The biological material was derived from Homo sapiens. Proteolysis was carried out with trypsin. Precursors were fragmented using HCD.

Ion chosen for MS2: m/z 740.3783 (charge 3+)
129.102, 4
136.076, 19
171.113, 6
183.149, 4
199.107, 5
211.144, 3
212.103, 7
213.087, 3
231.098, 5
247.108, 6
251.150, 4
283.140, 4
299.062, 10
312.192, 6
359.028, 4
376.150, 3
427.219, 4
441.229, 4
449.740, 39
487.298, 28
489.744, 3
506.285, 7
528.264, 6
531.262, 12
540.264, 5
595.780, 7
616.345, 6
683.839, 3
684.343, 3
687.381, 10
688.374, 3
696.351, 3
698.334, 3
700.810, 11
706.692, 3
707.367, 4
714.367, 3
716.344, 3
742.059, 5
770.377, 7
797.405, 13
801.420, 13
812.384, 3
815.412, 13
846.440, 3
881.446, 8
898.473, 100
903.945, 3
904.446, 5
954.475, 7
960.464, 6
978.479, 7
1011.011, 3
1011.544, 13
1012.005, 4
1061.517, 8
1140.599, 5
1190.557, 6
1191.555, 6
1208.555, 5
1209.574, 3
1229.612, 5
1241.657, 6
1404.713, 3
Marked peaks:
487.30	y4
616.35	y5
687.38	y6
801.42	y7
898.47	y8
449.74	y8²⁺
506.29	y9²⁺
1140.60	y10
1241.66	y11
1404.71	y12
846.44	y15²⁺
903.95	y16²⁺
954.48	y17²⁺
1011.01	y18²⁺
706.69	y19³⁺
199.11	b2
312.19	b3
528.26	b5
716.34	b7
815.41	b8
978.48	b9
1208.56	b11
129.10	y1-H2O
881.45	y8-NH3
441.23	y8-NH3²⁺
698.33	b7-H2O
797.41	b8-H2O
960.46	b9-H2O
1061.52	b10-H2O
1190.56	b11-H2O
171.11	a2
183.15	int PL-CO
211.14	int PL
212.10	int PN
213.09	int TE-H2O
231.10	int TE
283.14	int PNA
427.22	int PLTD
136.08	imm(Y)
904.45	y16²⁺ iso1
1191.56	b11-H2O iso1
Sequence: TPLTDTSVYTELPNAEPRSK (near certain)
Chemical formula: C96H155N25O35; Calculated monoisotopic mass: 2218.1117 Da; Error: +0.6 ppm; Backbone bonds with an ion: 15 of 19; Taxon: Homo sapiens; Neutral mass: 2218.113 Da; Order not shown by the fragments: T6-S7, P17-K20